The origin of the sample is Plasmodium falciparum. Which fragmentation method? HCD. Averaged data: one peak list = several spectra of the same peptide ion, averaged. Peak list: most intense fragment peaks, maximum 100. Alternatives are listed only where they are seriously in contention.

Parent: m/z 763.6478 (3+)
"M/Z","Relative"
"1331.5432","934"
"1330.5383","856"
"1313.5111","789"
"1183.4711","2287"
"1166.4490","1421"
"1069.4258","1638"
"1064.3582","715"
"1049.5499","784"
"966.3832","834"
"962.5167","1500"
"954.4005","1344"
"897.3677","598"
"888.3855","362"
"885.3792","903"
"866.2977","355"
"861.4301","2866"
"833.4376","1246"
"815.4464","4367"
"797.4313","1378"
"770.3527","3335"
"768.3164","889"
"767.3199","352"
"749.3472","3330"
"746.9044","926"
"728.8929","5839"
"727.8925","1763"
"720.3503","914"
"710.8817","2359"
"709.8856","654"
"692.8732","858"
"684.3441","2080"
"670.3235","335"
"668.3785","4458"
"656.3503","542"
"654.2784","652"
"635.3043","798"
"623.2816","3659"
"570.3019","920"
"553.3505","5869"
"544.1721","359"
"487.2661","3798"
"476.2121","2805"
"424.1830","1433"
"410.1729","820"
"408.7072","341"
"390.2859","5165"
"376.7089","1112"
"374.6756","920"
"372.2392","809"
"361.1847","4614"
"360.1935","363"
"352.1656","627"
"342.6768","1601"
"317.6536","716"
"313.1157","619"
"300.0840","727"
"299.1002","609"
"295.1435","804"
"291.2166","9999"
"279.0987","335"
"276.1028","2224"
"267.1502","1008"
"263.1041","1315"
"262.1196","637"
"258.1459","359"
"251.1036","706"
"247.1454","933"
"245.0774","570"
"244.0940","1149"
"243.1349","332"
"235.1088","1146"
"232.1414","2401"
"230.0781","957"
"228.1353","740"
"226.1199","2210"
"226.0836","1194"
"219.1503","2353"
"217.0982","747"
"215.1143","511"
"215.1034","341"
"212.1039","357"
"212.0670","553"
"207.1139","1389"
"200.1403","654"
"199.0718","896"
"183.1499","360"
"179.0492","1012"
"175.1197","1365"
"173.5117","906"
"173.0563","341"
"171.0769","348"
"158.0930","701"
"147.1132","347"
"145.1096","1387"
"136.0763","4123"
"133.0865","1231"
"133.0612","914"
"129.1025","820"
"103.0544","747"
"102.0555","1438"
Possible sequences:
* [iTRAQ4plex]-INDM[Oxidation]NLFNDS[Phospho]DFFDEGR - 0.99
Calculated monoisotopic mass: 2287.9215 Da
Share of listed intensity explained: 30%
Bonds covered: 10 of 16
Fragment matches: 102.06 [E immonium]; 145.11 [cleaved tag]; 158.09 [y1-17]; 175.12 [y1]; 215.11 [y2-17]; 232.14 [y2]; 361.18 [y3]; 372.24 [b2]; 410.17 [int(DFF)]; 476.21 [y4]; 487.27 [b3]; 570.30 [b4-64]; 623.28 [y5]; 684.34 [b5-64]; 770.35 [y6]; 797.43 [b6-64]; 833.44 [a6]; 861.43 [b6]; 885.38 [y7]; 954.40 [y8-98]; 1069.43 [y9-98]; 1183.47 [y10-98]; 1330.54 [y11-98]; 1331.54 [y11-98+i]